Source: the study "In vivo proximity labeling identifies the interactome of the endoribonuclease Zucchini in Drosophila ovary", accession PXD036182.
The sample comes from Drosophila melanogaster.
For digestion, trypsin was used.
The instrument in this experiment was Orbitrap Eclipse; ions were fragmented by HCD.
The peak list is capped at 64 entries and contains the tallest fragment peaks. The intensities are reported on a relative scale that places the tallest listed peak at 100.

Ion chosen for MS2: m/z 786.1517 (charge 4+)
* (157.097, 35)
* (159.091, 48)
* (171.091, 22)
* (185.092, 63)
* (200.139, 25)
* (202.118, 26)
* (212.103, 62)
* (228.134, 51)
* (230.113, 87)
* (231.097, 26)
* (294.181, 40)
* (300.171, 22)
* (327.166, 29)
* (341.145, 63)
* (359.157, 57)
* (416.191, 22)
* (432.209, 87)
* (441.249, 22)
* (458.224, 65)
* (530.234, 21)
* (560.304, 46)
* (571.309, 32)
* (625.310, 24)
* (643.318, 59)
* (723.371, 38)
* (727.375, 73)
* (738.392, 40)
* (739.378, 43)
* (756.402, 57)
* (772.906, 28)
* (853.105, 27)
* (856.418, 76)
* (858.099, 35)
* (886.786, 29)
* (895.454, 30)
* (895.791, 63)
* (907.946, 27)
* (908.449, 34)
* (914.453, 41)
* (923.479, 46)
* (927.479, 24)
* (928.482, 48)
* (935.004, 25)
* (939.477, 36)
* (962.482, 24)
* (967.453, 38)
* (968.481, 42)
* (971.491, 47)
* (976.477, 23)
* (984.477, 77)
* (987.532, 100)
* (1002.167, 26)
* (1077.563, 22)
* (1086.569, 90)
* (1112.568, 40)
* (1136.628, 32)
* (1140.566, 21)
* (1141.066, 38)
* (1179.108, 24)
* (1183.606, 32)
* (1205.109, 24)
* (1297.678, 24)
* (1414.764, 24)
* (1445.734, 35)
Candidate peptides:
1. (cam)-ATEVIYKNTLHC(cam)WATIAKQEGTGAFFK (prob. 0.75)
2. another sequence or form (prob. 0.25)
Observed mass: 3140.578 Da
Matched peaks: 159.091 imm W, 200.139 int(AK), 202.118 a2, 212.103 b2-H2O, 230.113 b2, 231.097 int(TE), 294.181 y2, 327.166 y6-NH3++, 341.145 b3-H2O, 359.157 b3, 441.249 y3, 458.224 b4, 571.309 b5, 727.375 y7, 856.418 y8, 895.454 y23+++, 895.791 y23+++ M+1, 907.946 y16++, 908.449 y16++ M+1, 914.453 b15-H2O++, 928.482 y24+++, 967.453 y9-NH3, 971.491 y25+++, 976.477 y17++, 984.477 y9, 1077.563 b9, 1112.568 y10, 1140.566 y20++, 1141.066 y20++ M+1, 1183.606 y11